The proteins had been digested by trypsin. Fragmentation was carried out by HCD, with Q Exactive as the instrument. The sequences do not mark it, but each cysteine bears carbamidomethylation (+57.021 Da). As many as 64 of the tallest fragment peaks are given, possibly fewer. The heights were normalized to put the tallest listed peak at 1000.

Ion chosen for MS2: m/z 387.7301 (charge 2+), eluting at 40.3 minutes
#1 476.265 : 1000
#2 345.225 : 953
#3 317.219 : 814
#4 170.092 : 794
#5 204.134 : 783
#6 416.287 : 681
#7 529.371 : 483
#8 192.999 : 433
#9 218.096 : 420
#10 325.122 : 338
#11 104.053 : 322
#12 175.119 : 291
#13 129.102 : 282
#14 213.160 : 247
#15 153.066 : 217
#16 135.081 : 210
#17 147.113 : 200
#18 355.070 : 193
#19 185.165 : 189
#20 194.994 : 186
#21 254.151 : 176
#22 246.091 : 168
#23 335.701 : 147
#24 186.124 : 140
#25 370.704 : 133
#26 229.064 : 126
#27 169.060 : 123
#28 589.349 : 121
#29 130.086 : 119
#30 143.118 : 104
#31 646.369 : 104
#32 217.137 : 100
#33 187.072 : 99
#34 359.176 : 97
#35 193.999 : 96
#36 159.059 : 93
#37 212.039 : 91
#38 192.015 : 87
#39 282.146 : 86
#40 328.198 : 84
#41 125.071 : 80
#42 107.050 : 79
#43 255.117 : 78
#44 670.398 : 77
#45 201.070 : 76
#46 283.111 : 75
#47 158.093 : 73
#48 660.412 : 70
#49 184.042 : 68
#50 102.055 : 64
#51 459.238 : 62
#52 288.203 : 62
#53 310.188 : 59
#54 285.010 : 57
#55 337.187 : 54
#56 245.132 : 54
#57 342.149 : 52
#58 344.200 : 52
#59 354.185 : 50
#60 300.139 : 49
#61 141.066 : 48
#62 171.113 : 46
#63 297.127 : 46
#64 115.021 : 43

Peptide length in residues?
Peptide length = 7 residues.

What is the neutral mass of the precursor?
(m/z − 1.00728) × 2 = 773.446 Da.

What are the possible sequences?
NMLVLGK
Conf.: 0.99
Other possibilities: none found

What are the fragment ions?
* 147.113 = y1 +K
* 204.134 = y2 +G
* 317.219 = y3 +L
* 416.287 = y4 +V
* 529.371 = y5 +L
* 660.412 = y6 +M
* 246.091 = b2 +NM
* 359.176 = b3 +L
* 129.102 = y1-H2O
* 130.086 = y1-NH3
* 186.124 = y2-H2O
* 229.064 = b2-NH3
* 342.149 = b3-NH3
* 218.096 = a2
* 344.200 = int. MLV
* 104.053 = immonium M

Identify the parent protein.
Protein-arginine deiminase type-3 (PADI3, Q9ULW8), residues 589 to 595 (not unique: other genes encoding it, 1).

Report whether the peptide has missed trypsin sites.
None were missed.

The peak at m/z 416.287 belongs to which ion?
The peak at m/z 416.287 belongs to y4, i.e. the last 4 residues (VLGK), charge 1+.

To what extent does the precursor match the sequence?
m/z calculated: 387.7307. Resulting error: -1.7 ppm.